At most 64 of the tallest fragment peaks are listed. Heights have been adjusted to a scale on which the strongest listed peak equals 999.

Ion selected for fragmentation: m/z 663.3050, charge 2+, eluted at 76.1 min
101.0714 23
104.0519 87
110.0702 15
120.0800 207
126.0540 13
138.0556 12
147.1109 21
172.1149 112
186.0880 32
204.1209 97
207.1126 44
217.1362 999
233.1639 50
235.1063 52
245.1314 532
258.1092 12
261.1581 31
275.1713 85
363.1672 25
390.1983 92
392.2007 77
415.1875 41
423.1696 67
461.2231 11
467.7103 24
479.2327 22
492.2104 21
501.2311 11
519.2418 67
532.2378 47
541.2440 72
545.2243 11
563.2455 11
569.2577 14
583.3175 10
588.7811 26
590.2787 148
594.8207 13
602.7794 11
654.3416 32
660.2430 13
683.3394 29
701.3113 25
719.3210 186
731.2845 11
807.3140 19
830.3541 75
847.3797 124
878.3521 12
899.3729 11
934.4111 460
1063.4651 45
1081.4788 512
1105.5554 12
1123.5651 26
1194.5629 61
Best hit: MLFSQEAEDAGK
Reliability: 99%
Molecular formula: C56H88N14O21S
Calculated mass: 1324.5969 Da
Precursor error: -1.1 ppm
Bond coverage: 10 of 11
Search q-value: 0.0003
Labelled peaks: 101.07: imm. Q, 104.05: imm. M, 120.08: imm. F, 147.11: y1, 207.11: int FS-CO, 217.14: a2, 233.16: int LF-CO, 235.11: int FS, 245.13: b2, 258.11: int QE, 261.16: int LF, 275.17: y3, 363.17: int FSQ, 390.20: y4, 392.20: b3, 415.19: y8-H2O++, 461.22: b4-H2O, 467.71: y9++, 479.23: b4, 492.21: int FSQE, 501.23: y5-H2O, 519.24: y5, 532.24: y10-H2O++, 541.24: y10++, 588.78: y11-H2O++, 590.28: y6, 701.31: y7-H2O, 719.32: y7, 830.35: y8-NH3, 847.38: y8, 934.41: y9, 1063.47: y10-H2O, 1081.48: y10, 1194.56: y11

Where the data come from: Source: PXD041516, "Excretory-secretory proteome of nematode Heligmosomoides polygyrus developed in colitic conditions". Species of origin: Heligmosomoides polygyrus bakeri. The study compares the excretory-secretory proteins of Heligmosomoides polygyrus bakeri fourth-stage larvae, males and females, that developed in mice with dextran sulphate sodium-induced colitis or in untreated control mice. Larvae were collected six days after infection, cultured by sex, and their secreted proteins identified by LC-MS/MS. The peptides come from proteins digested with trypsin. The instrument in this experiment was LTQ Orbitrap Elite.